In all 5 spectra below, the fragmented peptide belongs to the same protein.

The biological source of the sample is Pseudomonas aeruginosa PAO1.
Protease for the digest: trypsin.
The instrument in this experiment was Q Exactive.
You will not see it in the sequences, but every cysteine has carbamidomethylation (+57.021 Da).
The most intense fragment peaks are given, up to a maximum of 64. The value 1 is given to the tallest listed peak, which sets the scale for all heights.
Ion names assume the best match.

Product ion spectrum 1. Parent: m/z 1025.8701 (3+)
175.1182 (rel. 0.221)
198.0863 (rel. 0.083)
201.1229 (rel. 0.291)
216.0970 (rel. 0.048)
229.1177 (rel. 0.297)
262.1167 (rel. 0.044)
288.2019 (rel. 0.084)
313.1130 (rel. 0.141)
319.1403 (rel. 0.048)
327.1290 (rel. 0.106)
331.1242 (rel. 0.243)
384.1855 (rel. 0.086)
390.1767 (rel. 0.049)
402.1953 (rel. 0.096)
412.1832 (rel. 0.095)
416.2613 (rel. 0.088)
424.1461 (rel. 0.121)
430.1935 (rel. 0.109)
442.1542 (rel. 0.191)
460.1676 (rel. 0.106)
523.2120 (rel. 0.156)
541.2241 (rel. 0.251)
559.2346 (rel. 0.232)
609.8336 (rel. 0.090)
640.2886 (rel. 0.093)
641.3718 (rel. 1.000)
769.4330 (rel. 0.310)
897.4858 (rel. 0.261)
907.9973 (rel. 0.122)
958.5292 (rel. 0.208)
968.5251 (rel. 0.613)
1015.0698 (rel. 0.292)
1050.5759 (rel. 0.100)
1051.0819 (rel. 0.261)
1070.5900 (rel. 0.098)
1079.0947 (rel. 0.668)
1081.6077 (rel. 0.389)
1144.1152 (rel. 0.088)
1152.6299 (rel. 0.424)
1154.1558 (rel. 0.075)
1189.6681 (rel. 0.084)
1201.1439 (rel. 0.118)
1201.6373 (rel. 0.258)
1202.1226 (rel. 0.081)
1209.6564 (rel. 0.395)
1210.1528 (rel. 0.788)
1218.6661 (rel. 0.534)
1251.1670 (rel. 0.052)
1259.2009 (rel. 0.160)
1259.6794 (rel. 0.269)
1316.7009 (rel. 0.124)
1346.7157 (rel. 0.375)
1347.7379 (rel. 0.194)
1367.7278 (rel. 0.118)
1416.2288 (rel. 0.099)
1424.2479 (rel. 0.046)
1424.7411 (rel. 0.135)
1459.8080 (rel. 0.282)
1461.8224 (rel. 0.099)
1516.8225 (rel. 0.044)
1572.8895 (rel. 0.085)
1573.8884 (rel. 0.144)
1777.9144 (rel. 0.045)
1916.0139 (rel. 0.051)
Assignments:
y1: 175.1182
int TN-H2O: 198.0863
a2: 201.1229
int TN: 216.0970
b2: 229.1177
int NF: 262.1167
y2: 288.2019
int NFG: 319.1403
int GGTD: 331.1242
int NFGA: 390.1767
y3: 416.2613
int TDVN: 430.1935
b6-H2O: 541.2241
b6: 559.2346
y11^2: 609.8336
b7-H2O: 640.2886
y6: 641.3718
y7: 769.4330
y8: 897.4858
y16^2: 907.9973
y17^2: 958.5292
y9: 968.5251
y18^2: 1015.0698
y19^2: 1050.5759
y20-NH3^2: 1070.5900
y20^2: 1079.0947
y10: 1081.6077
y21-NH3^2: 1144.1152
y21^2: 1152.6299
y22-NH3^2: 1201.1439
y11-NH3: 1201.6373
y22^2: 1209.6564
y22^2 iso1: 1210.1528
y11: 1218.6661
y23^2: 1259.2009
y24^2: 1316.7009
y12: 1346.7157
y27^2: 1424.2479
y27^2 iso1: 1424.7411
y13: 1459.8080
y14: 1572.8895
y14 iso1: 1573.8884
Peptide call: VEGGTDVNFGALTNQLLQHLAQQPGAQIR [99%]

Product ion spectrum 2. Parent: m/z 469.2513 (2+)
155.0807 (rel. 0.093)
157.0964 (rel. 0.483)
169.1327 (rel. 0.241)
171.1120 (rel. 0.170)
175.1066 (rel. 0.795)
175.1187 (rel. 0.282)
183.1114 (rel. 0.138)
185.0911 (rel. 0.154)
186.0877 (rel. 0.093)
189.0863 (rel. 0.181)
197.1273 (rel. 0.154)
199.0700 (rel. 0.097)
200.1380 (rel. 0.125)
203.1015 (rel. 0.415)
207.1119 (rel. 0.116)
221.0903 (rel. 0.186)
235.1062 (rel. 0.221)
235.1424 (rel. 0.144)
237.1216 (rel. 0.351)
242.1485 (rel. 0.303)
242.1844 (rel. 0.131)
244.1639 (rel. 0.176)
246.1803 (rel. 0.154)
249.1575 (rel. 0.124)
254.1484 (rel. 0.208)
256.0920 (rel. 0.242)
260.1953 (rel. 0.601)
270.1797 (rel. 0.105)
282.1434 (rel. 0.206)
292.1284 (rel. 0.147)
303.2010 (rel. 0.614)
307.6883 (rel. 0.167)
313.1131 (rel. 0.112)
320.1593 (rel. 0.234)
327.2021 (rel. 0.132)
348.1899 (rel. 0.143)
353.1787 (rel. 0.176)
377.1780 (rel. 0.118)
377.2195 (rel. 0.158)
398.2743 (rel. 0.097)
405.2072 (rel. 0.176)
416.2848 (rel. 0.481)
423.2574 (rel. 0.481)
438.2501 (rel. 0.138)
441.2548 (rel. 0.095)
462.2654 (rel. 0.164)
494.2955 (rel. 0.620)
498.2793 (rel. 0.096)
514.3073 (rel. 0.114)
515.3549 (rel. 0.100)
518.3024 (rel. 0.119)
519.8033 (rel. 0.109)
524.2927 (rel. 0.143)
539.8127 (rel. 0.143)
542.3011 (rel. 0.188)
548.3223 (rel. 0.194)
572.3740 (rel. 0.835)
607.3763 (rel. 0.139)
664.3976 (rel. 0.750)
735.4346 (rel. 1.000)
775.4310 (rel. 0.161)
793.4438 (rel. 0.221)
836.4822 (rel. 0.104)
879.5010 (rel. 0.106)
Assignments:
int GIA: 242.1485
y2-H2O: 242.1844
b3-H2O: 256.0920
y2: 260.1953
b4-H2O: 313.1131
int IAY: 348.1899
y3: 423.2574
y4: 494.2955
y5: 607.3763
y6: 664.3976
y7-H2O: 775.4310
y7: 793.4438
Peptide call: GSEGIAYLK [99%]

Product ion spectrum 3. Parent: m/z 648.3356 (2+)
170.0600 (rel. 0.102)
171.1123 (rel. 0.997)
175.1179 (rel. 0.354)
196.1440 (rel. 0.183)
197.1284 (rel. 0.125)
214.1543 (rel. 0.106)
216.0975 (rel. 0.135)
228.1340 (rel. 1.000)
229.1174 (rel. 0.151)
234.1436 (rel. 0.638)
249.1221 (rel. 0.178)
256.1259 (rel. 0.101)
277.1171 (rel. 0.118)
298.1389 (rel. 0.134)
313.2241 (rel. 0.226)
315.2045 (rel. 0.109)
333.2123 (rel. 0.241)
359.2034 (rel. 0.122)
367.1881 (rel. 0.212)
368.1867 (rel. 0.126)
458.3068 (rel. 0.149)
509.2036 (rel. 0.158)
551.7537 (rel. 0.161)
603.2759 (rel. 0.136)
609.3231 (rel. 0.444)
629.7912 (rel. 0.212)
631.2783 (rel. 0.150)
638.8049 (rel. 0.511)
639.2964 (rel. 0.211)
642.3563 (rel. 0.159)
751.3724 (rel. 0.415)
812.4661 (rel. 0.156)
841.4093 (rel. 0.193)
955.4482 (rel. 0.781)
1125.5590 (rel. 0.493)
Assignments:
b2: 171.1123
int NT: 216.0975
b3: 228.1340
int EV: 229.1174
y2: 234.1436
int FE-CO: 249.1221
int FE: 277.1171
y3-H2O: 315.2045
y3: 333.2123
int TMFE: 509.2036
y5: 609.3231
y7: 841.4093
y8: 955.4482
y10: 1125.5590
Peptide call: AVGINTMFEVSK [99%]

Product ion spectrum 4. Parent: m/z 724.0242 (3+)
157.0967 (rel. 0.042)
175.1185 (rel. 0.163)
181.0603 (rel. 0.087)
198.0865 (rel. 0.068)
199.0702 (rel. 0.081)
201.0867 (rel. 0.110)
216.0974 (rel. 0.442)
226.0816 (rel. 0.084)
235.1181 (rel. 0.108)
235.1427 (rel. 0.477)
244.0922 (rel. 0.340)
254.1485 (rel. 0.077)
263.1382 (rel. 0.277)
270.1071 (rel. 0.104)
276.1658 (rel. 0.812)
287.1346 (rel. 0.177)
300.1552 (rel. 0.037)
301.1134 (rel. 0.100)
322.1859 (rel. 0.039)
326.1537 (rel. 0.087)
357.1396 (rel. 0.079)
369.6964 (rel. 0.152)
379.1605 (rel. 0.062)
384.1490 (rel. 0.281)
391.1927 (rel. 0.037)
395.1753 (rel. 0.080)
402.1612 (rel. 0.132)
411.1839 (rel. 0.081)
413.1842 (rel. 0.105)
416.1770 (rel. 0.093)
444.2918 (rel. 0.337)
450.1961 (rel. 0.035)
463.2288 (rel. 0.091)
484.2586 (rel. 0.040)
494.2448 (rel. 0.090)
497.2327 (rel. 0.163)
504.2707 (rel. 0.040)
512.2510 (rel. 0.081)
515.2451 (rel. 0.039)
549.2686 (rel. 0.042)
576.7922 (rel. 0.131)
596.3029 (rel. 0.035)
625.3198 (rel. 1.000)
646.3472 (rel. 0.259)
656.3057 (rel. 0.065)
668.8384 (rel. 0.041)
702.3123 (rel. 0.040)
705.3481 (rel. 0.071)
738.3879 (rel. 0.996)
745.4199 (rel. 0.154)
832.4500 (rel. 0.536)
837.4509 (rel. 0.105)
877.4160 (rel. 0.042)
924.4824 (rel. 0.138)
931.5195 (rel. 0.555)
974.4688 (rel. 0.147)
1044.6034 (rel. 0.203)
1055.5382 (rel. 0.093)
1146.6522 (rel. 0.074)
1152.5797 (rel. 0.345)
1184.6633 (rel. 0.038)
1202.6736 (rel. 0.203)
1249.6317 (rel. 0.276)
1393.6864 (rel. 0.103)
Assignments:
int VG: 157.0967
y1: 175.1185
int SQ-H2O: 198.0865
int AE: 201.0867
int SQ: 216.0974
int PH: 235.1181
a2: 235.1427
b2: 263.1382
y2: 276.1658
int SQA: 287.1346
int AEV: 300.1552
int PPM: 326.1537
y6^2: 369.6964
int YSQ: 379.1605
y3: 391.1927
int SPPM: 413.1842
int SQAE: 416.1770
int YSQA: 450.1961
int PHLD: 463.2288
y4: 504.2707
int PPMSV: 512.2510
b5: 549.2686
y10^2: 576.7922
y11^2: 625.3198
y12^2: 668.8384
y6: 738.3879
y7: 837.4509
y8: 924.4824
y10: 1152.5797
y11: 1249.6317
y13: 1393.6864
Peptide call: VYSQAEVGSPPMSVPHLDTR [99%]
Probable co-eluting peptide: NEGTIVSVSDGIVR [z=2] - b2 244.0922, b3 301.1134, b4 402.1612, y4 444.2918, b5 515.2451, y6 646.3472, y7 745.4199, y8 832.4500, y9 931.5195, y10 1044.6034, y12 1202.6736

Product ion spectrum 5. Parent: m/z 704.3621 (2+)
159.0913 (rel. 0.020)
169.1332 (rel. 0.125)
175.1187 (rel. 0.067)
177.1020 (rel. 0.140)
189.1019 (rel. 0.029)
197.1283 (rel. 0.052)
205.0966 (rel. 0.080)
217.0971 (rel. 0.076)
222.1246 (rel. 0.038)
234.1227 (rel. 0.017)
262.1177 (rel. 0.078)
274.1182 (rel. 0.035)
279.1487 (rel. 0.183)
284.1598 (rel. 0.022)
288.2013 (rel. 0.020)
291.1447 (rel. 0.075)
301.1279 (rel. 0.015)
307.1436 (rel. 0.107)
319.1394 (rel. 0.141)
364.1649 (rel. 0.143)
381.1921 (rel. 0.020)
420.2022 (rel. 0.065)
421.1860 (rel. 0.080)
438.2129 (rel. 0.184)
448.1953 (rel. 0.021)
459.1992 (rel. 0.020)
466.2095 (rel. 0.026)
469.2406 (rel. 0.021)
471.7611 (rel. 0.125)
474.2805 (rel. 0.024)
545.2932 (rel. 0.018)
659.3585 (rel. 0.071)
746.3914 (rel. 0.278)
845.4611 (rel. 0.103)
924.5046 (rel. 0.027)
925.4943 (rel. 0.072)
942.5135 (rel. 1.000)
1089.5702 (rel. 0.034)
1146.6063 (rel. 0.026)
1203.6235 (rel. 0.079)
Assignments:
W immonium: 159.0913
int PV-CO: 169.1332
y1: 175.1187
a2: 177.1020
int PV: 197.1283
b2: 205.0966
a3: 234.1227
b3: 262.1177
int PVS: 284.1598
y2: 288.2013
a4: 291.1447
b4-H2O: 301.1279
b4: 319.1394
a5: 438.2129
b5-H2O: 448.1953
int SGQW: 459.1992
b5: 466.2095
int PVSGQ: 469.2406
y8^2: 471.7611
y3: 474.2805
y9^2: 545.2932
y5: 659.3585
y6: 746.3914
y7: 845.4611
y8-H2O: 924.5046
y8-NH3: 925.4943
y8: 942.5135
y10: 1146.6063
y11: 1203.6235
Peptide call: GFGGFPVSGQWLR [99%]

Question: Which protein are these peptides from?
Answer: Probable malate:quinone oxidoreductase 2 (mqo2, Q9HVF1).

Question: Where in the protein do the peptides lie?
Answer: AVGINTMFEVSK (82-93), GSEGIAYLK (123-131), VEGGTDVNFGALTNQLLQHLAQQPGAQIR (177-205), GFGGFPVSGQWLR (262-274), VYSQAEVGSPPMSVPHLDTR (288-307).

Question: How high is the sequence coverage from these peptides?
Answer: Of the 507 residues in the protein, the peptides cover 83, or 16%.